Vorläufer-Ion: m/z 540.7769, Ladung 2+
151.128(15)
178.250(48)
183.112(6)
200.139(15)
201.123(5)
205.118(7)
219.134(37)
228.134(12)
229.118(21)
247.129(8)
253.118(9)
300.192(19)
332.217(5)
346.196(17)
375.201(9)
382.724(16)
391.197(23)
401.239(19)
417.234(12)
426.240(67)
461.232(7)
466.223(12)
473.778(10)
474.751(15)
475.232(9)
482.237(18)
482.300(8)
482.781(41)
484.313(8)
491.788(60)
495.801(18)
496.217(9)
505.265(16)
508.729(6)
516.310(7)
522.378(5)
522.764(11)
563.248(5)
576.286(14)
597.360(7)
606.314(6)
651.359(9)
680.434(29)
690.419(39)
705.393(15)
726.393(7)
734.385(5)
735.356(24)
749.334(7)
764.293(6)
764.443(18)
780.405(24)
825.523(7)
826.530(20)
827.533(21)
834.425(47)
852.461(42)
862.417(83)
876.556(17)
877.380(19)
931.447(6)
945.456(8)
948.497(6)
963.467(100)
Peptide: VLYETEVEV
Certainty: very strong
Chemical formula: C49H77N9O18; Theoretical neutral mass: 1079.5387 Da; Precursor error: +0.5 ppm; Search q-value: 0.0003; Protein: Guanylate cyclase soluble subunit alpha-1 (GUCY1A1, Q02108); Neutral mass: 1079.539 Da; Order taken from the database: V1-E4
Ions assigned: y2-H2O (229.118); y2 (247.129); y3 (346.196); b4 (505.265); y5 (576.286); b5 (606.314); b6 (735.356); b7 (834.425); b8-H2O (945.456); b8 (963.467)
Probable second peptide in the scan: NLFNKYPAL, 2+, precursor 540.30. Ions: b2 (228.134); y3 (300.192); b3 (375.201); y6 (705.393); b6 (780.405); y7 (852.461); b8 (948.497)

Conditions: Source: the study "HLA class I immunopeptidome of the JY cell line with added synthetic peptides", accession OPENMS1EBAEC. The sample was prepared from Homo sapiens. Prep note: protease digestion skipped. Method used for fragmentation: CID.